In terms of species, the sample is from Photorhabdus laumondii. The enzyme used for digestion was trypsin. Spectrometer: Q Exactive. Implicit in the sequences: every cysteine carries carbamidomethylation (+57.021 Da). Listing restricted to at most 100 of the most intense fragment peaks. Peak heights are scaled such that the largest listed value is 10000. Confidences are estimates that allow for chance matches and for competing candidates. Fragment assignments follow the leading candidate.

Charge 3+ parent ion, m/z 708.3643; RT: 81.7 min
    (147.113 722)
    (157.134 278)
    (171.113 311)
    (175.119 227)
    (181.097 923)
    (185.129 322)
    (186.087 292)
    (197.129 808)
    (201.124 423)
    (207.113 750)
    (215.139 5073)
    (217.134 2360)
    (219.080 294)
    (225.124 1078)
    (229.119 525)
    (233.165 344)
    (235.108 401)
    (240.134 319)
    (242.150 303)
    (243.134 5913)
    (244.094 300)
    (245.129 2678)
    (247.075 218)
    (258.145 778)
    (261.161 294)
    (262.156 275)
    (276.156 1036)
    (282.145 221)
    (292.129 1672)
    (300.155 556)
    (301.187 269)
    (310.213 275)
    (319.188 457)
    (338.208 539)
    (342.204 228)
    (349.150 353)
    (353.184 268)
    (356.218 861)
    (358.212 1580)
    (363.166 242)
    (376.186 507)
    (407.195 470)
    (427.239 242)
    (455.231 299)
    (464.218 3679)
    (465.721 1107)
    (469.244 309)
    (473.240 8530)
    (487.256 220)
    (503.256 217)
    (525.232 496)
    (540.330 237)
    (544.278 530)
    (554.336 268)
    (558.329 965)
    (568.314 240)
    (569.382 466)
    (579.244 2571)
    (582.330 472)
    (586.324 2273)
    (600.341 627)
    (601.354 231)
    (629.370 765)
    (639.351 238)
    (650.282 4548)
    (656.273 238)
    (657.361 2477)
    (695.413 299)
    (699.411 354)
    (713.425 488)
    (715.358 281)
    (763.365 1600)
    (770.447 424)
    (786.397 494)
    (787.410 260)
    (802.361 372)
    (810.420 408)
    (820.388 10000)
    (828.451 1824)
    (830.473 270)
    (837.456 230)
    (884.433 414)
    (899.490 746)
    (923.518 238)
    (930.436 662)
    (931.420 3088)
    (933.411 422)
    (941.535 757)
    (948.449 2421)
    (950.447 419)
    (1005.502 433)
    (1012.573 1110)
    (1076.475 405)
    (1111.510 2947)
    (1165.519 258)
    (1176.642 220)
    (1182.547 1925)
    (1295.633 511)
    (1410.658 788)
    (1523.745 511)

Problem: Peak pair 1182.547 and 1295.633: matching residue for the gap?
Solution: It works out to 113.086, which fits leucine or isoleucine (L/I) (residue mass 113.084).

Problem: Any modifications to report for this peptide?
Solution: None.

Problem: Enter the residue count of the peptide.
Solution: It has 19 residues.

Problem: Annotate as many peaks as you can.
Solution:
- y1+, 147.113
- y2+, 276.156
- y3+, 407.195
- y4+, 464.218
- y5+, 579.244
- y6+, 650.282
- y7+, 763.365
- y8+, 820.388
- y9+, 948.449
- y10+, 1111.510
- y11+, 1182.547
- y12+, 1295.633
- y13+, 1410.658
- y14+, 1523.745
- y16++, 884.433
- b2+, 243.134
- b3+, 356.218
- b5+, 600.341
- b6+, 713.425
- b7+, 828.451
- b8+, 941.535
- b9+, 1012.573
- y2-H2O+, 258.145
- y9-H2O+, 930.436
- y9-NH3+, 931.420
- y9-H2O++, 465.721
- y11-NH3+, 1165.519
- b2-H2O+, 225.124
- b3-H2O+, 338.208
- b5-H2O+, 582.330
- b6-H2O+, 695.413
- b8-H2O+, 923.518
- a2+, 215.139
- int. IA-CO, 157.134
- int. GL, 171.113
- int. IA, 185.129
- int. QG, 186.087
- int. LD-CO, 201.124
- int. AY-CO, 207.113
- int. PF-CO, 217.134
- int. LD, 229.119
- int. FL-CO, 233.165
- int. AY, 235.108
- int. GLA, 242.150
- int. ADG, 244.094
- int. PF, 245.129
- int. FL, 261.161
- int. YQ, 292.129
- int. DIA, 300.155
- int. LDI, 342.204
- int. YQG, 349.150
- int. LPF, 358.212
- int. AYQ, 363.166
- int. FLD, 376.186
- int. PFLD, 473.240
- int. PFLDI, 586.324
- int. PFLDIA, 657.361
- b5+ M+1, 601.354

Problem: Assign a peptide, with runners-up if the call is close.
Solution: ELLPFLDIAYQGLADGMEK
Confidence: almost certain, 99%

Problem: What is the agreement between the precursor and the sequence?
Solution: Calc. m/z 708.3625, error +2.6 ppm.

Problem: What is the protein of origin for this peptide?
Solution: Aminotransferase (GPY51_22865, A0A6L9JV36), residues 206 to 224.

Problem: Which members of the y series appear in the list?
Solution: y1, y2, y3, y4, y5, y6, y7, y8, y9, y10, y11, y12, y13, y14 and y16.